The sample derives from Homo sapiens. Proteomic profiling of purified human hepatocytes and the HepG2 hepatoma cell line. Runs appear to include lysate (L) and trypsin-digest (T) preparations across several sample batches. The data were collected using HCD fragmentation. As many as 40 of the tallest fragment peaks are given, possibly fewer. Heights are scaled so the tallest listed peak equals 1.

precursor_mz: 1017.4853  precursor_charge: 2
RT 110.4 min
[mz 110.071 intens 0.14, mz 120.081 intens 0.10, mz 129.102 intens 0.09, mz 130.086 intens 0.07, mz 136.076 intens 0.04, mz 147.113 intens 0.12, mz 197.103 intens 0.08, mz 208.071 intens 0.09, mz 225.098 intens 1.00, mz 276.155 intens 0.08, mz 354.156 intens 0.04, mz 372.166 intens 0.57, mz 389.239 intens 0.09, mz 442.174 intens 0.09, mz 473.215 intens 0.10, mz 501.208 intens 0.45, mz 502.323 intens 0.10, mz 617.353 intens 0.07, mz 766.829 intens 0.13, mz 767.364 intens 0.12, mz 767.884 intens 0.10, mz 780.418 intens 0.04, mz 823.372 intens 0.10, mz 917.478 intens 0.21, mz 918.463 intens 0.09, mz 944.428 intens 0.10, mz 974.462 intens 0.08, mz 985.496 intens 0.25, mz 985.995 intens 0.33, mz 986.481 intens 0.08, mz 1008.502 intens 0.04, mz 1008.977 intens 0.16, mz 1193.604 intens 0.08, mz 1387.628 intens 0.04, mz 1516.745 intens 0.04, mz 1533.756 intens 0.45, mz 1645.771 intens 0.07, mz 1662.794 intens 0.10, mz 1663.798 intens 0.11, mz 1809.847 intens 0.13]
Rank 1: SHFEPNEYIHYDLLEK, 0.99
PTMs: none | Molecular formula: C94H132N22O29 | Monoisotopic mass: 2032.9531 Da | Error: +1.5 ppm | Explained intensity: 79% | Bonds covered: 11 of 15 | From protein: Aconitate hydratase, mitochondrial (ACO2, Q99798) | Position in protein: 35-50 | Neutral mass: 2032.956 Da | Residues the ladder does not order: S1-H2, P5-E7, Y8-I9
Annotation: {"110.071": "imm(H)", "120.081": "imm(F)", "129.102": "y1-H2O+", "130.086": "y1-NH3+", "136.076": "imm(Y)", "147.113": "y1+", "197.103": "a2+", "225.098": "b2+", "276.155": "y2+", "354.156": "b3-H2O+", "372.166": "b3+", "389.239": "y3+", "473.215": "a4+", "501.208": "b4+", "502.323": "y4+", "617.353": "y5+", "766.829": "b12++", "780.418": "y6+", "823.372": "b13++", "917.478": "y7+", "944.428": "b15++", "1008.977": "precursor-NH3++", "1193.604": "y9+", "1516.745": "y12-NH3+", "1533.756": "y12+", "1645.771": "y13-NH3+", "1662.794": "y13+", "1663.798": "y13+ iso1", "1809.847": "y14+"}